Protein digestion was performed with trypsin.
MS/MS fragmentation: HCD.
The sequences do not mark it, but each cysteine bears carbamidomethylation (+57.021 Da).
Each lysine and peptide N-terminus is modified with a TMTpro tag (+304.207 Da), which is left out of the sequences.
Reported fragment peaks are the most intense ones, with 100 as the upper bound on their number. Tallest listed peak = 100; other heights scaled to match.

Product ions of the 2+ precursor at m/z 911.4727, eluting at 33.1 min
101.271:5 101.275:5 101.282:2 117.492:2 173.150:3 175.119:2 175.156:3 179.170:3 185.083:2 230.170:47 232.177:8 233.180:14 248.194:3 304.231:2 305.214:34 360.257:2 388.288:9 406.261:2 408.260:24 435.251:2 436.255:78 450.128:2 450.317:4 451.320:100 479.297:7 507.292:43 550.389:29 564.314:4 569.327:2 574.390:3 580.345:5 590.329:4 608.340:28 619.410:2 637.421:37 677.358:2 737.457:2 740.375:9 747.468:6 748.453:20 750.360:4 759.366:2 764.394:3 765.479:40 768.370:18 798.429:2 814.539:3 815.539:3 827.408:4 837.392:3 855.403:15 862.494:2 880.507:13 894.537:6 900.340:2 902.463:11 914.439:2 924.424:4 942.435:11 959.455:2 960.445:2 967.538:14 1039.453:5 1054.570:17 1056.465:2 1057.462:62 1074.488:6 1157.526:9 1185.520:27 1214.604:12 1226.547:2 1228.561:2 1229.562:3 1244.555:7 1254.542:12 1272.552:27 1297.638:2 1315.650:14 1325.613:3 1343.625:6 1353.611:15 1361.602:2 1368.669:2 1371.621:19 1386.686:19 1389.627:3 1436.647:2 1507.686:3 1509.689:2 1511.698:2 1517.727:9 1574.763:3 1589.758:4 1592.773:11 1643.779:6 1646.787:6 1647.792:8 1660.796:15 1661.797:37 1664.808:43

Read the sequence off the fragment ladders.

From precursor m/z 911.4727 and charge 2+, the neutral mass comes to 1820.931 Da.

Stepping through the y ions from the C-terminus, beginning from water plus a proton (19.018):
y1 451.320: +432.302 = K(+304.21)
y2 550.389: +99.069 = V
y3 637.421: +87.032 = S
y4 765.479: +128.058 = Q
y5 880.507: +115.028 = D
y6 967.538: +87.031 = S
y7 1054.570: +87.032 = S
y8 1214.604: +160.034 = C(+57.02)
y9 1315.650: +101.046 = T
y10 1386.686: +71.036 = A
From the last y ion to the whole peptide (MH+): 435.25 = M with the terminal +304.21

b series from the N-terminal end, starting value H+ (1.007):
b1 436.255: +435.248 = M with the terminal +304.21
b2 507.292: +71.037 = A
b3 608.340: +101.048 = T
b4 768.370: +160.030 = C(+57.02)
b5 855.403: +87.033 = S
b6 942.435: +87.032 = S
b7 1057.462: +115.027 = D
b8 1185.520: +128.058 = Q
b9 1272.552: +87.032 = S
b10 1371.621: +99.069 = V
From the final b ion to the full peptide (MH+, water subtracted): 432.31 = K(+304.21)

Match: MATCSSDQSVK, calculated mass 1820.926 Da.

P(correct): 99%
Matched peaks: 305.214 [tag ion]; 408.260 [a1]; 436.255 [b1]; 450.128 [internal-CSSD]; 451.320 [y1]; 479.297 [a2]; 507.292 [b2]; 550.389 [y2]; 580.345 [a3]; 590.329 [b3-H2O]; 608.340 [b3]; 619.410 [y3-H2O]; 637.421 [y3]; 740.375 [a4]; 747.468 [y4-H2O]; 748.453 [y4-NH3]; 750.360 [b4-H2O]; 765.479 [y4]; 768.370 [b4]; 827.408 [a5]; 837.392 [b5-H2O]; 855.403 [b5]; 862.494 [y5-H2O]; 880.507 [y5]; 902.463 [precursor-H2O++]; 914.439 [a6]; 924.424 [b6-H2O]; 942.435 [b6]; 967.538 [y6]; 1039.453 [b7-H2O]; 1054.570 [y7]; 1057.462 [b7]; 1157.526 [a8]; 1185.520 [b8]; 1214.604 [y8]; 1244.555 [a9]; 1254.542 [b9-H2O]; 1272.552 [b9]; 1297.638 [y9-H2O]; 1315.650 [y9]; 1343.625 [a10]; 1353.611 [b10-H2O]; 1368.669 [y10-H2O]; 1371.621 [b10]; 1386.686 [y10]